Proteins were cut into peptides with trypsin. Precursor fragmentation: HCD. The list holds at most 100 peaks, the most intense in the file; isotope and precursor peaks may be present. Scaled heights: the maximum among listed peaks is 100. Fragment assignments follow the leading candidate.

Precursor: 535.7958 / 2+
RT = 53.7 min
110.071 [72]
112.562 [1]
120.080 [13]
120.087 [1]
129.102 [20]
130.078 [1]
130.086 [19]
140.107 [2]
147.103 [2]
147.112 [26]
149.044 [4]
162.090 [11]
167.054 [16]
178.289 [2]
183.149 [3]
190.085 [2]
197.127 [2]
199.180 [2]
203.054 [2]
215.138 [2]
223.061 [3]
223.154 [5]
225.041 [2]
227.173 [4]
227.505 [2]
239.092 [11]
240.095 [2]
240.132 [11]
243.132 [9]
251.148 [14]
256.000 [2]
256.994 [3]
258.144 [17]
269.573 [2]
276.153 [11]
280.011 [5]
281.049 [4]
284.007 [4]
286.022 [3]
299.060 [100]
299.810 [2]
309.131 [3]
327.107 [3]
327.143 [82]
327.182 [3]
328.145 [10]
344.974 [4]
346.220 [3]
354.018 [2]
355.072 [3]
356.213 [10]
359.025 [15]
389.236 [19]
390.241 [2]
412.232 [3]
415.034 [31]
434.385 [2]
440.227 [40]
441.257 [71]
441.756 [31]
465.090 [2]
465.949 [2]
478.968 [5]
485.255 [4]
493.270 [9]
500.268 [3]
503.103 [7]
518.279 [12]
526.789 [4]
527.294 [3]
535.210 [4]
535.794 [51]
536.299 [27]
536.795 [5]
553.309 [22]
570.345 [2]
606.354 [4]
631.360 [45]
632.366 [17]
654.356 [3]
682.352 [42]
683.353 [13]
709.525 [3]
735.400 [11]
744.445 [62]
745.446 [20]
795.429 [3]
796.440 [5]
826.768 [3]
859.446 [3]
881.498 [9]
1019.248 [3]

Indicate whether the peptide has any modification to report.
Yes, it has acetylation on the N-terminus.

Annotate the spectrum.
imm(H) 110.071, imm(F) 120.080, y1-H2O 129.102, y1-NH3 130.086, y1 147.112, a1 162.090, b1 190.085, internal-LL-CO 199.180, internal-LE-CO 215.138, internal-HL-CO 223.154, internal-LL 227.173, internal-LE 243.132, internal-HL 251.148, y2-H2O 258.144, y2 276.153, b2-H2O 309.131, b2 327.143, b2 M+1 328.145, internal-LLE 356.213, y3 389.236, y3 M+1 390.241, a3 412.232, b3 440.227, y7++ 441.257, y7++ M+1 441.756, internal-LELE 485.255, internal-HLLE 493.270, y4-H2O 500.268, y4 518.279, parent-H2O++ 526.789, parent-H2O++ M+1 527.294, parent++ 535.794, parent++ M+1 536.299, b4 553.309, y5 631.360, y5 M+1 632.366, a5 654.356, b5 682.352, b5 M+1 683.353, y6 744.445, y6 M+1 745.446, b6 795.429, y7 881.498

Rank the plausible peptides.
[Acetyl]-FHLLELEK
Assignment confidence: firm, 99%

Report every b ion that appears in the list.
b1, b2, b3, b4, b5 and b6.

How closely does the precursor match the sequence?
Error in ppm: -3.5 (calculated m/z 535.7977).

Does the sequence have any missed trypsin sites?
Zero missed sites.

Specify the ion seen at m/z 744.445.
Peak m/z 744.445 -> y6: the last 6 residues (LLELEK), charge 1+.